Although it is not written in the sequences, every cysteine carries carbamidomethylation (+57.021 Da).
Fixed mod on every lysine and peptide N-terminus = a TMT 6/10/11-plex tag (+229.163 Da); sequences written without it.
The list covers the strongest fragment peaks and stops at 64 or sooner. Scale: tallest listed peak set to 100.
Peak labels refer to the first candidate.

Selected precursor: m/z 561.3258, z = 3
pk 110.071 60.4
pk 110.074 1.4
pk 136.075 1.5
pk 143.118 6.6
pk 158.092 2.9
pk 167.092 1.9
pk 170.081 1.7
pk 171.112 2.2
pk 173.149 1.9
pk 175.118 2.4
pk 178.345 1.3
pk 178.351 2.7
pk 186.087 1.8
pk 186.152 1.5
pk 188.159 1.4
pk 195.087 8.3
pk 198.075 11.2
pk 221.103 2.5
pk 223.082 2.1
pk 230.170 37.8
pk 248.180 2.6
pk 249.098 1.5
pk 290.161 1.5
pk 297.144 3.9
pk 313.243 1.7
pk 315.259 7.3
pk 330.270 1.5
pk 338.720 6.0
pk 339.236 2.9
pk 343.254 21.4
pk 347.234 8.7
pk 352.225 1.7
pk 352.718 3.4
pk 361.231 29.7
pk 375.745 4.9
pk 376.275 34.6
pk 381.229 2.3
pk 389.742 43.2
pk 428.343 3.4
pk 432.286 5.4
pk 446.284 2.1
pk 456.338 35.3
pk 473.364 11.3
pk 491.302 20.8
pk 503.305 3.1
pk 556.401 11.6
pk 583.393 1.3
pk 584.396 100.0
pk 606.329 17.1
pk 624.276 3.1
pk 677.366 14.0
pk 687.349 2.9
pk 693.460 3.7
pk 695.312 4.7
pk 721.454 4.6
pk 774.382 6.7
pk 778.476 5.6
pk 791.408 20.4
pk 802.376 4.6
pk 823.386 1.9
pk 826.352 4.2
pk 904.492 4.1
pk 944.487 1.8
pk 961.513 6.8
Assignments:
584.396	b(3)
110.071	imm. H
389.742	b(5)^2+
230.170	cleaved tag
456.338	b(2)
376.275	y(1)
361.231	b(4)^2+
343.254	b(1)
491.302	y(2)
791.408	y(5)
606.329	y(3)
677.366	y(4)
556.401	a(3)
195.087	internal HG
315.259	a(1)
961.513	y(7)
774.382	y(5)-NH3
143.118	internal GI-CO
778.476	b(5)
721.454	b(4)
904.492	y(6)
693.460	a(4)
352.718	b(4)-NH3^2+
428.343	a(2)
503.305	b(7)^2+
158.092	internal NA-CO
381.229	b(5)-NH3^2+
171.112	internal GI
446.284	b(6)^2+
167.092	internal HG-CO
186.087	internal NA
944.487	y(7)-NH3
352.225	b(4)-H2O^2+
Best match: LLQHGINADDK
Confidence in the match: near certain
Other contenders: nothing close
Modifications: only the fixed ones
Calculated mass: 1680.9565 Da
Precursor mass error: -0.5 ppm
Share of listed intensity explained: 83%
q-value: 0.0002
Neutral mass: 1680.956 Da
Order not shown by the fragments: none

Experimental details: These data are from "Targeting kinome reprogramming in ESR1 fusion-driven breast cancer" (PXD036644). Species in the dataset: Homo sapiens and Mus musculus. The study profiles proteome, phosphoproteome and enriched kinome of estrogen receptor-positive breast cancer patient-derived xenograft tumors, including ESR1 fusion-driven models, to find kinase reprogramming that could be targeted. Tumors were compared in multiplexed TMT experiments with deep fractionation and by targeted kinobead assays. The sample: material: patient-derived xenograft tumor; clinical group: ER-positive breast cancer; fraction: 04. The sample was digested using trypsin. The instrument in this experiment was LTQ Orbitrap; ions were fragmented by HCD.